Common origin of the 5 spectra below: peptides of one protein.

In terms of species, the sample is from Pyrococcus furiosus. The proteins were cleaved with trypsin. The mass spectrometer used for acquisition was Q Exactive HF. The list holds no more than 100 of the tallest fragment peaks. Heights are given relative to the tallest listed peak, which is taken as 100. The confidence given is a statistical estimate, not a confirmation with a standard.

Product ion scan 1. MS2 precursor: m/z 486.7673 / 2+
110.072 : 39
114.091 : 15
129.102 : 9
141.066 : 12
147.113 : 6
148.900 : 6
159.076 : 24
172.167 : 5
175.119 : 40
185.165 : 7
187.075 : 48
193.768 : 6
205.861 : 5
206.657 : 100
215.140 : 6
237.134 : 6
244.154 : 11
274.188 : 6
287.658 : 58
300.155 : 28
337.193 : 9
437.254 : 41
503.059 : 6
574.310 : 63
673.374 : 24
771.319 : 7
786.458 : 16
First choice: GELVHYVR
Confidence: high
Assigned peaks:
  110.072 H immonium
  159.076 a2
  175.119 y1
  237.134 internal VH
  274.188 y2
  287.658 y4²⁺
  300.155 b3
  337.193 y5²⁺
  437.254 y3
  574.310 y4
  673.374 y5
  786.458 y6

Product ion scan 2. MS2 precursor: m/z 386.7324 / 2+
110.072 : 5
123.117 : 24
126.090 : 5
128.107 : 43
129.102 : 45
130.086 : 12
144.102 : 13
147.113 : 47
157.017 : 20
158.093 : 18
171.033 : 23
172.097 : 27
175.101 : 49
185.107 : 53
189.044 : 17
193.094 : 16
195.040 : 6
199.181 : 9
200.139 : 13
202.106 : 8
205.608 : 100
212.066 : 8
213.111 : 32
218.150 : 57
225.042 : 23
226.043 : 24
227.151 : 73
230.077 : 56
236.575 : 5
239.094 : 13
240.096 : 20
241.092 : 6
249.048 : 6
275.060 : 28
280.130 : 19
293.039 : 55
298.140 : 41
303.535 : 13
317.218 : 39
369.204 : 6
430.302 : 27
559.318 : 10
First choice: DNILVAK
Confidence: high
Assigned peaks:
  129.102 y1-H2O
  130.086 y1-NH3
  147.113 y1
  200.139 y2-H2O
  212.066 b2-H2O
  218.150 y2
  230.077 b2
  317.218 y3
  430.302 y4

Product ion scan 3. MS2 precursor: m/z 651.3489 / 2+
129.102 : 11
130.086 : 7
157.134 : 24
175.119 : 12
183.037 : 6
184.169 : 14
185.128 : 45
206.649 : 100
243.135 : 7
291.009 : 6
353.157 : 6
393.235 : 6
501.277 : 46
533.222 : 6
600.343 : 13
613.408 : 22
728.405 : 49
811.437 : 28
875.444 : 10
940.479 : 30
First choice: LAIEM[Oxidation]GAVGPTAR
Confidence: high
Assigned peaks:
  157.134 a2
  175.119 y1
  185.128 b2
  243.135 internal IE
  501.277 y5
  600.343 y6
  728.405 y8
  811.437 y9-CH4SO
  875.444 y9
  940.479 y10-CH4SO

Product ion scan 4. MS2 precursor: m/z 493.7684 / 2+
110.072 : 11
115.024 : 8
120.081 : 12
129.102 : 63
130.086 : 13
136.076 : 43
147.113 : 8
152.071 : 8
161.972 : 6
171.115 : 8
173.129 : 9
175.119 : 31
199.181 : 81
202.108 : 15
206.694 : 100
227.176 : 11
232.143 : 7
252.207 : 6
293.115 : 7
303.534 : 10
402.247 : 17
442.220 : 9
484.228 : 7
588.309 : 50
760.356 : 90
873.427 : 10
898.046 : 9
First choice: LLGDGEGIGR
Confidence: high
Assigned peaks:
  171.115 internal LG
  175.119 y1
  199.181 a2
  227.176 b2
  232.143 y2
  402.247 y4
  588.309 y6
  760.356 y8
  873.427 y9

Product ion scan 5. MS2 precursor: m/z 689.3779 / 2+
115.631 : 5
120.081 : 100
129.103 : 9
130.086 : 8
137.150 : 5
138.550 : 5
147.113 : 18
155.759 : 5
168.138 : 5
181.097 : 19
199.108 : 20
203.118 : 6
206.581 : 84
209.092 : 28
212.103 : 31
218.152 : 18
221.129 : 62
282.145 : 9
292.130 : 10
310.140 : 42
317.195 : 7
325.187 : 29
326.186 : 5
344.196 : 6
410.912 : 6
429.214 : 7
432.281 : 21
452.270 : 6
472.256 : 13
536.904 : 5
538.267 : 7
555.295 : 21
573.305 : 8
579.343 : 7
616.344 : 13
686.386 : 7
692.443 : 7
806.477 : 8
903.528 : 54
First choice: EPTFPNLFTIAK
Confidence: high
Assigned peaks:
  120.081 F immonium
  129.103 y1-H2O
  130.086 y1-NH3
  147.113 y1
  199.108 a2
  209.092 b2-H2O
  212.103 internal PN
  218.152 y2
  310.140 b3-H2O
  325.187 internal PNL
  432.281 y4
  452.270 y8²⁺
  472.256 internal FPNL
  573.305 internal PNLFT
  579.343 y5
  616.344 y11-NH3²⁺
  686.386 internal PNLFTI
  692.443 y6
  806.477 y7
  903.528 y8

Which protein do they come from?
Membrane-bound hydrogenase subunit alpha (mbhL, Q8U0Z6).

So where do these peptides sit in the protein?
LAIEMGAVGPTAR (210-222), DNILVAK (297-303), LLGDGEGIGR (306-315), GELVHYVR (321-328), EPTFPNLFTIAK (343-354).

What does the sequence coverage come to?
Coverage 12% (50/427 residues).